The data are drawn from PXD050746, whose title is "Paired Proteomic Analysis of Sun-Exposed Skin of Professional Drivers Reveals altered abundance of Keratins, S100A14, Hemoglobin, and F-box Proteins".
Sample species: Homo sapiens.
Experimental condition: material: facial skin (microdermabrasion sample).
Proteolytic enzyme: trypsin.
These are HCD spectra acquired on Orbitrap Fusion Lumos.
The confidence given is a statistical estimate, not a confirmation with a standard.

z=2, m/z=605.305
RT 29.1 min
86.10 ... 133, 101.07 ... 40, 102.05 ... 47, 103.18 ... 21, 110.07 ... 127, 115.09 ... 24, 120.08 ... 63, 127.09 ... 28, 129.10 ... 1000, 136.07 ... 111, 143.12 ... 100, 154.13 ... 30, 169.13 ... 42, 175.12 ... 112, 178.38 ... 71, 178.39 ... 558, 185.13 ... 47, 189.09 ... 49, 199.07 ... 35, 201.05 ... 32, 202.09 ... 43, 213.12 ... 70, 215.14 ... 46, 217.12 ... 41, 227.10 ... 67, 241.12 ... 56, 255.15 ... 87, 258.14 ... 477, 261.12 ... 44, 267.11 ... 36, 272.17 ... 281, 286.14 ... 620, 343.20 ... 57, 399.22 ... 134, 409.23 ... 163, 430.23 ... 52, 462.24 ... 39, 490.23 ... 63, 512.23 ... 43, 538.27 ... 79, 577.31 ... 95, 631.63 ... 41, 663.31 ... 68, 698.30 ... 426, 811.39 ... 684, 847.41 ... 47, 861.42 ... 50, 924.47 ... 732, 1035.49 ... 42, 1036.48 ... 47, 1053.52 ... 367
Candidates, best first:
  [+57.0215]-VEILC[+57.0215]EHPR (high)
Modified residues: carbamidomethylation on the N-terminus and carbamidomethylation on C5; Chemical formula: C51H84N16O16S; Calculated monoisotopic mass: 1208.5972 Da; Intensity explained: 72%; Bond coverage: 8 of 8; Measured neutral mass: 1208.595 Da; Residues the ladder does not order: none
Identified fragments:
* 175.12 = y1
* 272.17 = y2
* 409.23 = y3
* 538.27 = y4
* 698.30 = y5
* 811.39 = y6
* 924.47 = y7
* 1053.52 = y8
* 286.14 = b2
* 399.22 = b3
* 1035.49 = b8
* 255.15 = y2-NH3
* 1036.48 = y8-NH3
* 129.10 = a1
* 258.14 = a2
* 267.11 = internal-EH
* 86.10 = L/I immonium
* 102.05 = E immonium
* 110.07 = H immonium